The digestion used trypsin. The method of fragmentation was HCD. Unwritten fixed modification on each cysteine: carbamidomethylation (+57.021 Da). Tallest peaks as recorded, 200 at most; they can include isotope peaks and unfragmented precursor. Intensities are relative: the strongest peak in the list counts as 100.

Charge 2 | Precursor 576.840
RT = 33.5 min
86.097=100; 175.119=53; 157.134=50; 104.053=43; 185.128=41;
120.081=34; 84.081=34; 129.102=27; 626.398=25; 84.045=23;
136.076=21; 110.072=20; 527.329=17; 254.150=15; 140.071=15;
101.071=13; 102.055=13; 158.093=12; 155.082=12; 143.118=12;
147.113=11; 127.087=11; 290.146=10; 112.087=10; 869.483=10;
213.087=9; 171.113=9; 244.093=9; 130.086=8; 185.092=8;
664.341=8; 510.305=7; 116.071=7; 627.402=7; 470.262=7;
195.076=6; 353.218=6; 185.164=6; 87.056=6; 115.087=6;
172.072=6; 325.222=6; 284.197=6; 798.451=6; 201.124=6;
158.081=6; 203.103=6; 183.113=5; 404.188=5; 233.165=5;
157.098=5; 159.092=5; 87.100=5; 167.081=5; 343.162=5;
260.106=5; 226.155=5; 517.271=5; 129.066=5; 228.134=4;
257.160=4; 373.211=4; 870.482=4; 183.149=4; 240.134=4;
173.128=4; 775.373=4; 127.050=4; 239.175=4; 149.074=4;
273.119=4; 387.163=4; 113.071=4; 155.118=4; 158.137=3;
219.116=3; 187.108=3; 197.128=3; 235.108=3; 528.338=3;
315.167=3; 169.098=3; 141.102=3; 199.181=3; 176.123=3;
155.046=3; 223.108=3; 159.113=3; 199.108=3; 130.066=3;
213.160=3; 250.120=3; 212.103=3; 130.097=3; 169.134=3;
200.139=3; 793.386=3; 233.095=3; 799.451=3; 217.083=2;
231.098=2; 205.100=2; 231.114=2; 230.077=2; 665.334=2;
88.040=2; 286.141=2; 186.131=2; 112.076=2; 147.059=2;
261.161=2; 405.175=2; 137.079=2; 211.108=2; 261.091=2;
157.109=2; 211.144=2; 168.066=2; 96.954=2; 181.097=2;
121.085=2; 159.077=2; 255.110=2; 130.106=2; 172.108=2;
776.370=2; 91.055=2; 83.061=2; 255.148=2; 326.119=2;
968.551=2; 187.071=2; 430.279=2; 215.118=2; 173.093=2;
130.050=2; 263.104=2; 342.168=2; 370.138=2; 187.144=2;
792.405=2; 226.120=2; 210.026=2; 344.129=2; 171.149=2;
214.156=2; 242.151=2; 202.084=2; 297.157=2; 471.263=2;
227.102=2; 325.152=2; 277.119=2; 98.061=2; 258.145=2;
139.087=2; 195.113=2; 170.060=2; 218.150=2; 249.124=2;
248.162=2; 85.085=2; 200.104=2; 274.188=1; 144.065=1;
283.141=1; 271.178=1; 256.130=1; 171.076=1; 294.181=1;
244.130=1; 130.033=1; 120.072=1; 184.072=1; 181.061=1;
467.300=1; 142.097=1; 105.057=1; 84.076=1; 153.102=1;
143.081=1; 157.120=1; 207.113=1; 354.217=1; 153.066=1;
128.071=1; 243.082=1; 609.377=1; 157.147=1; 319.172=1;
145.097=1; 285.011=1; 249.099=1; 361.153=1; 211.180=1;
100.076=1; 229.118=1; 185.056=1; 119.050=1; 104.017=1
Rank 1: ALVAGDVPGVVR - 99%
PTMs: none | Formula: C51H89N15O15 | Monoisotopic mass: 1151.6663 Da | Matched intensity: 36% | Cleavages seen: 8 of 11 | Measured neutral mass: 1151.665 Da | Order not shown by the fragments: A1-L2, G5-D6, G9-V10
Annotation: 86.097 immonium L/I | 87.100 immonium L/I isotope | 88.040 immonium D | 112.087 immonium R-NH3 | 157.109 y1-H2O | 157.134 a2 | 158.093 y1-NH3 | 175.119 y1 | 176.123 y1 isotope | 185.128 b2 | 186.131 b2 isotope | 228.134 internal VAG | 244.093 internal AGD | 254.150 internal VPG | 257.160 y2-NH3 | 274.188 y2 | 284.197 b3 | 343.162 internal VAGD | 353.218 internal VPGV | 430.279 y4 | 510.305 y5-NH3 | 527.329 y5 | 609.377 y6-NH3 | 626.398 y6 | 627.402 y6 isotope | 798.451 y8 | 799.451 y8 isotope | 869.483 y9 | 870.482 y9 isotope | 968.551 y10
Likely co-fragmented peptide: ETMQFLNDR (2+, m/z 577.27): 231.098 b2 | 290.146 y2 | 404.188 y3 | 517.271 y4 | 664.341 y5 | 792.405 y6